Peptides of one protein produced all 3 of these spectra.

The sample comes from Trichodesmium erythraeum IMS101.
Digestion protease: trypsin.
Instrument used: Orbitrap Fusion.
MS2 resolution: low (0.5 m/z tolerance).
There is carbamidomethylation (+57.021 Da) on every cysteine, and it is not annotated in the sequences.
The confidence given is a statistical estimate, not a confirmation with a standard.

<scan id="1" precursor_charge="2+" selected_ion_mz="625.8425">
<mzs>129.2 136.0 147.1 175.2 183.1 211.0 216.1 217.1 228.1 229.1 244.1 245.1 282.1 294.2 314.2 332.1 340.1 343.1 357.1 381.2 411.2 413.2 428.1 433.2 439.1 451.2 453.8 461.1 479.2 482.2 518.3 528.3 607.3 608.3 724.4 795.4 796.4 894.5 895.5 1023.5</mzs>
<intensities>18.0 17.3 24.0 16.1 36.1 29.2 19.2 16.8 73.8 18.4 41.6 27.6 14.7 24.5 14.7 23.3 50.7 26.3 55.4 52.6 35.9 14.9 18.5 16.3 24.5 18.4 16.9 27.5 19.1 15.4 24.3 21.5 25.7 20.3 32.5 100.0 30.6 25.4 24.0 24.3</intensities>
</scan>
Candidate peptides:
- LNEVAVPFSFK | 99%
Matched peaks:
  147.1 y1
  211.0 b2-NH3
  228.1 b2
  294.2 y2
  340.1 b3-NH3
  357.1 b3
  381.2 y3
  528.3 y4
  724.4 y6
  795.4 y7
  796.4 y7 13C
  894.5 y8
  1023.5 y9

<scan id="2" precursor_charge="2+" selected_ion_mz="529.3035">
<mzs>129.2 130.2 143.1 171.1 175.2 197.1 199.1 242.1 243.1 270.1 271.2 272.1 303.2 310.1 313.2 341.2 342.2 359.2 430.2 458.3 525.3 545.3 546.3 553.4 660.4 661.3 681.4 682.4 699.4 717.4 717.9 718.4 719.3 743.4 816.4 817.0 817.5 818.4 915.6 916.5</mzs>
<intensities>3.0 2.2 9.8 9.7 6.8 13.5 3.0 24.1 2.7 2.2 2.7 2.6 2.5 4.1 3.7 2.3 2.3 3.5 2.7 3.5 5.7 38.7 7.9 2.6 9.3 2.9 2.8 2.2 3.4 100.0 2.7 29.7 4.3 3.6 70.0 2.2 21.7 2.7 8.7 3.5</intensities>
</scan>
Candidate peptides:
- AAVVGDSVAIR | 99%
Matched peaks:
  143.1 b2
  175.2 y1
  242.1 b3
  270.1 y2-H2O
  271.2 y2-NH3
  313.2 a4
  359.2 y3
  458.3 y4
  545.3 y5
  546.3 y5 13C
  660.4 y6
  661.3 y6 13C
  681.4 b8-H2O
  717.4 y7
  816.4 y8
  915.6 y9
  916.5 y9 13C

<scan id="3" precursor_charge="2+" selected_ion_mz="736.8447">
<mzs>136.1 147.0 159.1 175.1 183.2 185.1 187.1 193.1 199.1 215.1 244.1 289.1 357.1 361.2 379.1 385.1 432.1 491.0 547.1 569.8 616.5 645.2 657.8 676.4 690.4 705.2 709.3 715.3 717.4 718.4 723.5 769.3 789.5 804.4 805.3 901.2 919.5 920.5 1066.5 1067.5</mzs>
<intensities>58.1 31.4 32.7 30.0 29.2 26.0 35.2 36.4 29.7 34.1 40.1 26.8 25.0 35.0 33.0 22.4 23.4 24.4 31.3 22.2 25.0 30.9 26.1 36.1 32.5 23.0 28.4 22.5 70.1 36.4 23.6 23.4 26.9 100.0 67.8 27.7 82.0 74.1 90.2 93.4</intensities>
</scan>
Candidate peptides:
- GEGYFDSGWSVLR | 99%
Matched peaks:
  136.1 immonium Y
  175.1 y1
  187.1 b2
  244.1 b3
  379.1 a4
  717.4 y6
  718.4 y6 13C
  804.4 y7
  919.5 y8
  1066.5 y9

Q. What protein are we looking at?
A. Uncharacterized protein (Tery_0222, Q119W4).

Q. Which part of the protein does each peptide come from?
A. GEGYFDSGWSVLR (124-136), AAVVGDSVAIR (166-176), LNEVAVPFSFK (230-240).

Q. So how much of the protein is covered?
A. 9%, that is 35 of 369 residues.